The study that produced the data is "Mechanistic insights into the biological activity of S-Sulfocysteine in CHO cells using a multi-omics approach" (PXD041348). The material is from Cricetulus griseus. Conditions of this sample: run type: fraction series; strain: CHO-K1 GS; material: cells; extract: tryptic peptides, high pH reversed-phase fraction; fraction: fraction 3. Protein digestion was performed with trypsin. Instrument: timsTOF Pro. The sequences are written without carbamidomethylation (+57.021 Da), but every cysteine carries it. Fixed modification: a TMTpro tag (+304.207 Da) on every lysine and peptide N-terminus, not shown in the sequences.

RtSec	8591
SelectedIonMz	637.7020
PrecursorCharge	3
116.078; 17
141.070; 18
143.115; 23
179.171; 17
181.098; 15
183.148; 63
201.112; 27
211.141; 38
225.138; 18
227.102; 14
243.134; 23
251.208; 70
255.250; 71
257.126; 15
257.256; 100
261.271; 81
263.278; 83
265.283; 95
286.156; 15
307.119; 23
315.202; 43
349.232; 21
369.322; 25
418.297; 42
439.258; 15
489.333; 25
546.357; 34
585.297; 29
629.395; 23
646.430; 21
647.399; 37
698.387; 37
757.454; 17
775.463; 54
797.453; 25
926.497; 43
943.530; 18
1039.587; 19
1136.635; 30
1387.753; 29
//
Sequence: LAGTQPLEVLEAVQ(-nh3)R - 0.65 or another sequence or form - 0.35
Explained peaks: 286.156 -> y2, 418.297 -> b1, 439.258 -> internal PLEV, 489.333 -> b2, 546.357 -> b3, 585.297 -> y5, 629.395 -> b4-H2O, 647.399 -> b4, 698.387 -> y6, 757.454 -> b5-H2O, 775.463 -> b5, 797.453 -> y7, 926.497 -> y8, 1039.587 -> y9, 1136.635 -> y10